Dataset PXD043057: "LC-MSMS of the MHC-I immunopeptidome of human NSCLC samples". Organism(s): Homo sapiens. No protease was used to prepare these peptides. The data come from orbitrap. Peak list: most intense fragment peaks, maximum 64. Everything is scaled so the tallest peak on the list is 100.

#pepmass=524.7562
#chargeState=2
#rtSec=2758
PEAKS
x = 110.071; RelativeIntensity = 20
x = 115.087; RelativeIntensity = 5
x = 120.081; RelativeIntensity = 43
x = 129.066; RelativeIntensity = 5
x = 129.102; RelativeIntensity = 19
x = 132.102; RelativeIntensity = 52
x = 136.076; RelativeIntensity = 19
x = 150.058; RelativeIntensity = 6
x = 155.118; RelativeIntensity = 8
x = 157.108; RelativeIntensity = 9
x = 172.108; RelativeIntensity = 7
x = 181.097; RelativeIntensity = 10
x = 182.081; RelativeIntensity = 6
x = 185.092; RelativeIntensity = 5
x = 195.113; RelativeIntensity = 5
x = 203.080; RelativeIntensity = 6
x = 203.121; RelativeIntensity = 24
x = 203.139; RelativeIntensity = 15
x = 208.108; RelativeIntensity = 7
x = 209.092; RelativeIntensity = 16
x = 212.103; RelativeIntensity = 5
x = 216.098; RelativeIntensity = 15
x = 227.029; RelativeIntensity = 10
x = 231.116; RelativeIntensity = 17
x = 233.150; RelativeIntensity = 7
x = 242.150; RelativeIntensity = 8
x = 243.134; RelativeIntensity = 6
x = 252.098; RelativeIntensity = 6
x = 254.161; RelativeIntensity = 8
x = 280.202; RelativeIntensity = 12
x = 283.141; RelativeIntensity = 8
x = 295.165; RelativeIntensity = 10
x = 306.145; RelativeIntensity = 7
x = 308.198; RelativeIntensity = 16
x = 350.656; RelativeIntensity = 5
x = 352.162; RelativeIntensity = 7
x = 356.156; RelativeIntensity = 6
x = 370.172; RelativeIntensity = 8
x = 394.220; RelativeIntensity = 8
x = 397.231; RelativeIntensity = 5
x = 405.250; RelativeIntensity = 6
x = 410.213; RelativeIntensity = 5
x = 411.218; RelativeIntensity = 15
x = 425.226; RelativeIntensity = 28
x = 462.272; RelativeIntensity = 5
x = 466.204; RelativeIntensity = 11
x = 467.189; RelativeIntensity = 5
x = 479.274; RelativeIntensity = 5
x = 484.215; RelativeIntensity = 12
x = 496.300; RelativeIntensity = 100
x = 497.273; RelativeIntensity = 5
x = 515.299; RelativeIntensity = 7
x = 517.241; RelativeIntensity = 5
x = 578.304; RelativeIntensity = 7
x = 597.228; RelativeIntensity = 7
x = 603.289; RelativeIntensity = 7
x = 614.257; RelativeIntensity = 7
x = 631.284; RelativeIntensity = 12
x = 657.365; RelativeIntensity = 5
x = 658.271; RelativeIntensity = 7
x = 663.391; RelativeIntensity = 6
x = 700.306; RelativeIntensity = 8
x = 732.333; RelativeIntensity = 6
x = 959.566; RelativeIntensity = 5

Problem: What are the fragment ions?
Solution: {"y1": 132.102, "y2": 203.139, "b2": 212.103, "b4": 356.156, "b5": 484.215, "b6": 631.284, "b3-NH3": 252.098, "b5-H2O": 466.204, "b5-NH3": 467.189, "b6-NH3": 614.257, "b7-H2O": 700.306, "a6": 603.289, "internal-PGSQ": 370.172, "internal-PGSQF": 517.241, "immonium F": 120.081}

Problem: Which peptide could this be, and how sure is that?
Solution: NPGSQFSQAL (secure)

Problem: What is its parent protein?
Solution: Mitochondrial carrier homolog 1 (MTCH1, Q9NZJ7), residues 298 to 307.

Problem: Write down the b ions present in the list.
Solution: b2, b4, b5 and b6.

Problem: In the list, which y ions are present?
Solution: y1 and y2.

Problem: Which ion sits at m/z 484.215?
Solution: The peak at m/z 484.215 is the ion b5, which here means the first 5 residues (NPGSQ), charge 1+.